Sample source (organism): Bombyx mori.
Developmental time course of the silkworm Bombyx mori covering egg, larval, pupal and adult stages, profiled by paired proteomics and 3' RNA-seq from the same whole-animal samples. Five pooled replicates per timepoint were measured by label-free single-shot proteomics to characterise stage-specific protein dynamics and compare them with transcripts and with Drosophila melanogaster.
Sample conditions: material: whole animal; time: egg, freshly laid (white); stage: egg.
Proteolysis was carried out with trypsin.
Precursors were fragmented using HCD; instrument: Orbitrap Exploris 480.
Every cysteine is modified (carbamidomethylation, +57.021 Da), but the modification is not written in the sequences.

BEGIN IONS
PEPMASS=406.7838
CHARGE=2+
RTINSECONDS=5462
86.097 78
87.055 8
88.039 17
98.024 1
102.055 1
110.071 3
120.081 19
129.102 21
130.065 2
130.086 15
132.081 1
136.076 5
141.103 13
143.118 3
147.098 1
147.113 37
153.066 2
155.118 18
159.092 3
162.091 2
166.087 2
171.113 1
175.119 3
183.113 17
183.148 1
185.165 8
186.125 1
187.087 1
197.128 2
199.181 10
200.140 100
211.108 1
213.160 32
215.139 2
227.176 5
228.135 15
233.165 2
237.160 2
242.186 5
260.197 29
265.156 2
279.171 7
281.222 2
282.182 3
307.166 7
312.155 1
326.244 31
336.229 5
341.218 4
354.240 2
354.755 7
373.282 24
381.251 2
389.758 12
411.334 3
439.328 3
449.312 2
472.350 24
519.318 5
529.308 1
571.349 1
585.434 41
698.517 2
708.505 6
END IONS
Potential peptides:
  NILVLIK	98%
PTMs: none
Theoretical neutral mass: 811.5531 Da
Precursor error: -0.1 ppm
Share of listed intensity explained: 72%
Cleavages seen: 6 of 6
Observed mass: 811.553 Da
Labelled peaks: 200.140 -> a2; 86.097 -> immonium L/I; 585.434 -> y5; 147.113 -> y1; 213.160 -> internal LV; 326.244 -> internal ILV; 260.197 -> y2; 472.350 -> y4; 373.282 -> y3; 129.102 -> y1-H2O; 130.086 -> y1-NH3; 228.135 -> b2; 199.181 -> internal IL-CO; 87.055 -> a1; 185.165 -> internal LV-CO; 227.176 -> internal IL; 242.186 -> y2-H2O; 341.218 -> b3; 439.328 -> internal ILVL; 698.517 -> y6; 211.108 -> b2-NH3